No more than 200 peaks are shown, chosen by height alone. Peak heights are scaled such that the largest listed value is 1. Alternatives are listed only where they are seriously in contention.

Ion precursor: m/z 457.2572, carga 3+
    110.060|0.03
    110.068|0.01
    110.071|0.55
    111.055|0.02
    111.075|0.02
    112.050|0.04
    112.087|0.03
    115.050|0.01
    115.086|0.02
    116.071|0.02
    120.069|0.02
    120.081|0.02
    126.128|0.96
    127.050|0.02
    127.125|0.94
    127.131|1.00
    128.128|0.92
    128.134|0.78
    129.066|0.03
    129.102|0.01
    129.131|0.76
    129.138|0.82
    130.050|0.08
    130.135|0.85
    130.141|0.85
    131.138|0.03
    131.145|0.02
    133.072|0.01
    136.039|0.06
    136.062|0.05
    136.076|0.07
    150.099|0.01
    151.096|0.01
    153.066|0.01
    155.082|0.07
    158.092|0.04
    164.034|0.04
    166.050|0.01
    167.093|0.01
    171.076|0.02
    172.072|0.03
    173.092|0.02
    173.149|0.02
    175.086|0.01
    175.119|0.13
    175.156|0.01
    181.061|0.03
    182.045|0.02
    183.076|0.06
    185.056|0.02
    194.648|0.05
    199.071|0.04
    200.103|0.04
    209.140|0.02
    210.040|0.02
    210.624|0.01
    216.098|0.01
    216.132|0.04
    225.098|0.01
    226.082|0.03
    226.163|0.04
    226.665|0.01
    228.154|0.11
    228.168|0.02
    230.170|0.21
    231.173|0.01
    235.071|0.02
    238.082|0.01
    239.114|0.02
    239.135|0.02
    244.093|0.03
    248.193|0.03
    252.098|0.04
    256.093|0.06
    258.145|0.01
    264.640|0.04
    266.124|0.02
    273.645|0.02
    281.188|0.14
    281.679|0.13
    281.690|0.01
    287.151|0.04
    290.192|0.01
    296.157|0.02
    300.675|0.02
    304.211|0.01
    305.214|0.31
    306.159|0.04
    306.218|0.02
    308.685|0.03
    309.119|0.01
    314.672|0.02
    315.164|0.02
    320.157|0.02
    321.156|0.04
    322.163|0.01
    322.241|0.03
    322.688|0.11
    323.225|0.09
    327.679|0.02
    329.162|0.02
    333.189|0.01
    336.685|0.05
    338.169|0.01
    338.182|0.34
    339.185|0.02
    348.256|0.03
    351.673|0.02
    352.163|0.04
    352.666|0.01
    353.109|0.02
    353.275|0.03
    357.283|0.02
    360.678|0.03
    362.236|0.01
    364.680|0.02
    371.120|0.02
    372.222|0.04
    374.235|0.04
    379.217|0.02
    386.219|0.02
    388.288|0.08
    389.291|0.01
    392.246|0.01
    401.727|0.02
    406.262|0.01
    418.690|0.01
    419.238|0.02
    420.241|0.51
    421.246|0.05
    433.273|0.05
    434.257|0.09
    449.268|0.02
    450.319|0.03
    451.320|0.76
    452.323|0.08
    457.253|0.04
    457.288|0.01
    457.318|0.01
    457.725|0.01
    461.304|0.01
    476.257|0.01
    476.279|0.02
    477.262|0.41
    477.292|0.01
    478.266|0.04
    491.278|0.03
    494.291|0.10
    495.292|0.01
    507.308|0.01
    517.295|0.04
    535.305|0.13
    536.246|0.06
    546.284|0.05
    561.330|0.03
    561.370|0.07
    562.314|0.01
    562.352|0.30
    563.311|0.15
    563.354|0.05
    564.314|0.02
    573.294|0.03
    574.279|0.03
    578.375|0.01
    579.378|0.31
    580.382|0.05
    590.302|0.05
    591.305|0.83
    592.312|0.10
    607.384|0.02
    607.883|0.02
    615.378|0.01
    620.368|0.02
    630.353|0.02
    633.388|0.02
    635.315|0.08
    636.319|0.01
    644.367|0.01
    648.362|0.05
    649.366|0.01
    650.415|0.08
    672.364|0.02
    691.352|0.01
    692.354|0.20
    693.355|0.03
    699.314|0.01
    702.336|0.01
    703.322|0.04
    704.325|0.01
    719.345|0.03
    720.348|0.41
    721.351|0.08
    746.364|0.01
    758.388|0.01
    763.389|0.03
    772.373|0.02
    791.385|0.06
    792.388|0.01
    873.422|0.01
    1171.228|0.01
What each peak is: 127.131 [reporter ion], 126.128 [reporter ion], 127.125 [reporter ion], 128.128 [reporter ion], 130.135 [reporter ion], 130.141 [reporter ion], 591.305 [b3], 129.138 [reporter ion], 128.134 [reporter ion], 451.320 [y1], 129.131 [reporter ion], 420.241 [b1], 477.262 [b2], 720.348 [b4], 579.378 [y2], 305.214 [intact tag], 562.352 [y2-NH3], 692.354 [a4], 563.311 [a3], 281.679 [y2-NH3^2], 592.312 [b3 iso1], 452.323 [y1 iso1], 721.351 [b4 iso1], 650.415 [y3], 561.370 [y2-H2O], 791.385 [b5], 421.246 [b1 iso1], 580.382 [y2 iso1], 563.354 [y2-NH3 iso1], 703.322 [b4-NH3], 226.163 [y1^2], 200.103 [internal-AQ], 478.266 [b2 iso1], 226.082 [internal-NE-H2O], 244.093 [internal-NE], 131.138 [reporter ion], 172.072 [internal-GN], 763.389 [a5], 573.294 [b3-H2O], 693.355 [a4 iso1], 574.279 [b3-NH3], 449.268 [a2], 306.218 [intact tag iso1], 633.388 [y3-NH3], 564.314 [a3 iso1], 131.145 [reporter ion], 792.388 [b5 iso1], 290.192 [y2^2], 216.098 [internal-NE-CO], 702.336 [b4-H2O], 704.325 [b4-NH3 iso1], 226.665 [y1^2 iso1], 392.246 [a1]
Best candidate: (tmtpro)-N(deam)GNEAQK(tmtpro)
Assignment confidence: 99%
Modifications: a TMTpro tag on the N-terminus, deamidation on N1 and a TMTpro tag on K7; Precursor mass error: +0.2 ppm; Matched intensity: 71%; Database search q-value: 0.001; Protein match: Isovaleryl-CoA dehydrogenase, mitochondrial (IVD, P26440); Residues: 143-149; Organism: Homo sapiens; Precursor neutral mass: 1368.750 Da; Residues the ladder does not order: none

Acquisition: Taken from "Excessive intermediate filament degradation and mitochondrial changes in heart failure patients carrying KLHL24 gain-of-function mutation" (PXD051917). Source species: Homo sapiens. Enzyme: trypsin. Instrument: Orbitrap Exploris 480; fragmentation: HCD.